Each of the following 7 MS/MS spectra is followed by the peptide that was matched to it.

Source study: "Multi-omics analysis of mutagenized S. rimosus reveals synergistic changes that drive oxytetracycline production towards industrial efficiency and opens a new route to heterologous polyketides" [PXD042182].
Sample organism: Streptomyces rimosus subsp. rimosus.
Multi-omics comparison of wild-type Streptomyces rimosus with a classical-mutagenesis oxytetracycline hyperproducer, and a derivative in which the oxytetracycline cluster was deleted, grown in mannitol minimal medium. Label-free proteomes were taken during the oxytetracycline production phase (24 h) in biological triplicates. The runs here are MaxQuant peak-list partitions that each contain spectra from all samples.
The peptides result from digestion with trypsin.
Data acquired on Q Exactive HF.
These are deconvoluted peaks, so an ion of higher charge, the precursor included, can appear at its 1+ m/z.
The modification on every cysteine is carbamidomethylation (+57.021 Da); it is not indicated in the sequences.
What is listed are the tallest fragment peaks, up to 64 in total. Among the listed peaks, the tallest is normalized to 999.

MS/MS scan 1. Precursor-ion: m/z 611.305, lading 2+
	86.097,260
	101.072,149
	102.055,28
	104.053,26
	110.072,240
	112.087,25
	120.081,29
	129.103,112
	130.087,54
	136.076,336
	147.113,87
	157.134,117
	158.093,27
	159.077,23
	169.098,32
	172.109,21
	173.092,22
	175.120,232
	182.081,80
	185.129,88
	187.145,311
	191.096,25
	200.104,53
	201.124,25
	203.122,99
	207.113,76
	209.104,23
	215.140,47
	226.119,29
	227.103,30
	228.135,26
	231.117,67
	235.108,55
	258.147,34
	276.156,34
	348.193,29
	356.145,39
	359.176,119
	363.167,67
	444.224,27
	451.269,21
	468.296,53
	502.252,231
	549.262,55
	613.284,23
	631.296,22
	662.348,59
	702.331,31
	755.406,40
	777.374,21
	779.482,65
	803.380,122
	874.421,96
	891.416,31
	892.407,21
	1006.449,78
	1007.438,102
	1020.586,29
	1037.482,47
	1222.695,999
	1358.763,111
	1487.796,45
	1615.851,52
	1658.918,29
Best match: LAYATAEPEEK - 0.99
Bond coverage: 8 of 10 | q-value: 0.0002 | Protein's organism: Streptomyces rimosus | Precursor neutral mass: 1220.595 Da | Stretches of unproven order: L1-A2, P8-E9
Matched peaks: imm. Y (136.076), imm. L/I (86.097), y4+ (502.252), y7+ (803.380), a2+ (157.134), y1-H2O+ (129.103), y8+ (874.421), b2+ (185.129), y1+ (147.113), y1-NH3+ (130.087), y9+ (1037.482), int. EPE (356.145), y2-H2O+ (258.147), y2+ (276.156), y6+ (702.331), b3+ (348.193), imm. E (102.055), y5-H2O+ (613.284), y5+ (631.296)

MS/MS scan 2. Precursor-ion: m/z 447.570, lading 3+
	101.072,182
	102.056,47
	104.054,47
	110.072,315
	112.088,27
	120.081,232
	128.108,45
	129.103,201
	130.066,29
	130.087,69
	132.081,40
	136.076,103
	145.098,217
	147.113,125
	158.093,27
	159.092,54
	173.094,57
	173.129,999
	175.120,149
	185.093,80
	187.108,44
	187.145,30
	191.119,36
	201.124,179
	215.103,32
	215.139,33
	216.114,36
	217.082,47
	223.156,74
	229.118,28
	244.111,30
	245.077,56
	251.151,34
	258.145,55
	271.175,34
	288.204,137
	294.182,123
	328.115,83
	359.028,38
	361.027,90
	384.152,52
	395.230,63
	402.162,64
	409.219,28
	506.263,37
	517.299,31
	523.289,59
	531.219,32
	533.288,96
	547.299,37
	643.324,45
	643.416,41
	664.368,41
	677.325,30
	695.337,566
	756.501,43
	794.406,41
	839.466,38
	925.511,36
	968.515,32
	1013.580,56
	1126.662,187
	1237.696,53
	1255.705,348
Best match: TAGWSAHILEQK - 0.90
Bond coverage: 4 of 11 | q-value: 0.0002 | Protein's organism: Streptomyces rimosus | Precursor neutral mass: 1339.688 Da | Stretches of unproven order: T1-A2, G3-W4, S5-I8, L9-Q11
Matched peaks: imm. H (110.072), a2+ (145.098), y1-H2O+ (129.103), imm. Q (101.072), y1+ (147.113), y1-NH3+ (130.087), b2+ (173.094), y2-NH3+ (258.145), imm. W (159.092), imm. E (102.056), y9-H2O++ (547.299), y8+ (925.511), y4+ (517.299)

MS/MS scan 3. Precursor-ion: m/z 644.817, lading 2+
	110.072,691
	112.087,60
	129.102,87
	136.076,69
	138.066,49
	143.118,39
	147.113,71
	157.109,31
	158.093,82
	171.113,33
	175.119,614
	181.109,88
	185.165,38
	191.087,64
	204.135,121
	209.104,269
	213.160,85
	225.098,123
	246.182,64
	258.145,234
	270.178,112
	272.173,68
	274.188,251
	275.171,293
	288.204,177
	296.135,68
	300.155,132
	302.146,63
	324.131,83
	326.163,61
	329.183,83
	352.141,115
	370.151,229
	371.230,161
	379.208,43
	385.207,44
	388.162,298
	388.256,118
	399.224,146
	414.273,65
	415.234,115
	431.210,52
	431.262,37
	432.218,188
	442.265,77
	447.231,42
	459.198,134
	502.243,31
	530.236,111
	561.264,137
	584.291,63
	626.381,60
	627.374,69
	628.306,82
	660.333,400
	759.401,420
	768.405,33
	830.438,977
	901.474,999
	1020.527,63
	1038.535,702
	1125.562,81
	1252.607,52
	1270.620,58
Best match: YSHAAVVEAGER - 0.99
Bond coverage: 9 of 11 | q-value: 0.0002 | Protein's organism: Streptomyces rimosus | Precursor neutral mass: 1287.619 Da | Stretches of unproven order: A9-E11
Matched peaks: y9+ (901.474), y8+ (830.438), y10+ (1038.535), imm. H (110.072), y1+ (175.119), y7+ (759.401), y6+ (660.333), b3+ (388.162), int. HA (209.104), b3-H2O+ (370.151), y4+ (432.218), int. AVVE (399.224), y5+ (561.264), b4+ (459.198), int. VEA (300.155), int. SH (225.098), b5+ (530.236), int. HA-CO (181.109), y1-NH3+ (158.093), y11+ (1125.562), imm. Y (136.076), int. SHA (296.135), y10-H2O+ (1020.527), imm. R-NH3 (112.087), int. HAAV (379.208), int. AV-CO (143.118), int. AV (171.113), y1-H2O+ (157.109), a5+ (502.243)

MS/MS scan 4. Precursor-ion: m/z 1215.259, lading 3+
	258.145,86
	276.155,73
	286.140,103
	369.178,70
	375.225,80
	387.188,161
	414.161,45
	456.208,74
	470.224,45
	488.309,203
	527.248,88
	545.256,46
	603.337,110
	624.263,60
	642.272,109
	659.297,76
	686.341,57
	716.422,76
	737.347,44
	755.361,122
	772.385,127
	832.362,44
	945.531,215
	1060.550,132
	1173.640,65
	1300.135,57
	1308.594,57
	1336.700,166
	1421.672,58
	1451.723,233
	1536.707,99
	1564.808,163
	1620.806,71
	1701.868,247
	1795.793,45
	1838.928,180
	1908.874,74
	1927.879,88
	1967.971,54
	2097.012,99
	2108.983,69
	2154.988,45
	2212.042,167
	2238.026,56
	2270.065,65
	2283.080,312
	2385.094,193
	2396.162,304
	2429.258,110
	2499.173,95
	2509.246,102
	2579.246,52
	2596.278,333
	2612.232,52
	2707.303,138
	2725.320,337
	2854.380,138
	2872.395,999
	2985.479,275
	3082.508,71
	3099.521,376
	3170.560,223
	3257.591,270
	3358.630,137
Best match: GDITSANIFESILADEEHHIDYLDTQLDLVEK - 0.99
Bond coverage: 27 of 31 | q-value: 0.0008 | Protein's organism: Streptomyces rimosus | Precursor neutral mass: 3642.755 Da | Stretches of unproven order: G1-I3, T25-Q26, E31-K32
Matched peaks: y24+ (2872.395), y26+ (3099.521), y23+ (2725.320), y22+ (2596.278), y19+ (2283.080), y20+ (2396.162), y25+ (2985.479), y28+ (3257.591), y14+ (1701.868), y12+ (1451.723), y27+ (3170.560), y8+ (945.531), y4+ (488.309), y15+ (1838.928), y18+ (2212.042), y11+ (1336.700), y13+ (1564.808), b4+ (387.188), y23-H2O+ (2707.303), y24-H2O+ (2854.380), y29+ (3358.630), y9+ (1060.550), b8+ (772.385), b8-NH3+ (755.361), y5+ (603.337), b7-NH3+ (642.272), b3+ (286.140), y21+ (2509.246), y17+ (2097.012), b6-H2O+ (527.248), a3+ (258.145), y3+ (375.225), y6+ (716.422), b7+ (659.297), b5-H2O+ (456.208), y2+ (276.155), y26-NH3+ (3082.508), b4-H2O+ (369.178), y10+ (1173.640), y16+ (1967.971), y22-NH3+ (2579.246), b6+ (545.256)

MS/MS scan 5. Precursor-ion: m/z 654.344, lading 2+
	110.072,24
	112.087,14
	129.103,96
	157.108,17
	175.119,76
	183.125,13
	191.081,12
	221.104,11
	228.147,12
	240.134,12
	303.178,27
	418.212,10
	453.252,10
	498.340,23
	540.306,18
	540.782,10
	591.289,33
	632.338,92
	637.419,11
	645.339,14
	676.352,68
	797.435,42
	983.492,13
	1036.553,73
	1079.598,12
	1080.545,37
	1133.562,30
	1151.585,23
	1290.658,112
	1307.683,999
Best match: RAPHVDTGVAER - 0.90
Bond coverage: 5 of 11 | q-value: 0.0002 | Protein's organism: Streptomyces rimosus | Precursor neutral mass: 1306.673 Da | Stretches of unproven order: H4-D6, T7-E11
Matched peaks: precursor+ (1307.683), y6+ (632.338), y1+ (175.119), b6+ (676.352), y10+ (1080.545), imm. H (110.072), y11+ (1151.585), y1-H2O+ (157.108), precursor-H2O++ (645.339), imm. R-NH3 (112.087), y9+ (983.492), b2+ (228.147)

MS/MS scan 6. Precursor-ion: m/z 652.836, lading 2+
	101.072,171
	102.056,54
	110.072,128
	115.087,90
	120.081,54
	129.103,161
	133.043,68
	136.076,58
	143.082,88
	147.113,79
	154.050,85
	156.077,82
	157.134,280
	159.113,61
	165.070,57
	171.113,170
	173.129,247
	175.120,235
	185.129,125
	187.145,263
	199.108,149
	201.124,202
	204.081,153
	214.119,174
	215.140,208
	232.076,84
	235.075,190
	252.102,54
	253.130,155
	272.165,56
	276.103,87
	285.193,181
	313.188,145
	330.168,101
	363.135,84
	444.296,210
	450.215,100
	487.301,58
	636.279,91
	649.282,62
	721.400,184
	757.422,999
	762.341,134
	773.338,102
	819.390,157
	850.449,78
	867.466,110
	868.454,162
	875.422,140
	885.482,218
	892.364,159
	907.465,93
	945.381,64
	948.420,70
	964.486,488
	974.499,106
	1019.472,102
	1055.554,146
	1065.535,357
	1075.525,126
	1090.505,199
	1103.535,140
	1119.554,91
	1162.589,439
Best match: AAPTGGESFAAVAR - 0.99
Bond coverage: 8 of 13 | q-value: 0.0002 | Protein's organism: Streptomyces rimosus | Precursor neutral mass: 1303.657 Da | Stretches of unproven order: S8-F9, A10-A13
Matched peaks: y10+ (964.486), y12+ (1162.589), y11+ (1065.535), y1+ (175.120), y7+ (721.400), int. AAVA (313.188), y9+ (907.465), a2+ (115.087), b2+ (143.082), y8+ (850.449), y5+ (487.301), imm. E (102.056), imm. F (120.081)

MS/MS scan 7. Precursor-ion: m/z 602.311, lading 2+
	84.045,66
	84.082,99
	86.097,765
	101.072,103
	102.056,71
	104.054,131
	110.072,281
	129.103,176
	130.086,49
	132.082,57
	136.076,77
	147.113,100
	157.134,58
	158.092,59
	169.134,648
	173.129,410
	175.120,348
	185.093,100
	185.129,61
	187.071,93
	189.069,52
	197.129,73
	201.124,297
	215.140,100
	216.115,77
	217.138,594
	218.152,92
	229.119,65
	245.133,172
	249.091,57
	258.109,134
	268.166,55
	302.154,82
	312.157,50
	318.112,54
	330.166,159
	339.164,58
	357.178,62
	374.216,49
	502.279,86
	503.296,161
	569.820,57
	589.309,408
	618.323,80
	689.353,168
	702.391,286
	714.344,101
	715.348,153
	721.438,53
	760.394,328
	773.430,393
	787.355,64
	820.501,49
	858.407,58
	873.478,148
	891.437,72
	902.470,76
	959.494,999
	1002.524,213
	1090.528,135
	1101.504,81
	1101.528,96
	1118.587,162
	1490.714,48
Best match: LMGEALSQAQR - 0.99
Bond coverage: 9 of 10 | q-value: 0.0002 | Protein's organism: Streptomyces rimosus | Precursor neutral mass: 1202.607 Da | Stretches of unproven order: A9-Q10
Matched peaks: y9+ (959.494), imm. L/I (86.097), a2+ (217.138), int. LS-CO (173.129), y5+ (589.309), y7+ (773.430), y1+ (175.120), int. LS (201.124), y6+ (702.391), b2+ (245.133), y10+ (1090.528), int. GEA (258.109), imm. M (104.054), imm. Q (101.072), int. GE (187.071), y4+ (502.279), b3+ (302.154), y8+ (902.470), imm. E (102.056), imm. E-H2O (84.045), int. AL (185.129), y1-NH3+ (158.092), int. AL-CO (157.134), int. MGE (318.112), int. MG (189.069), y3+ (374.216)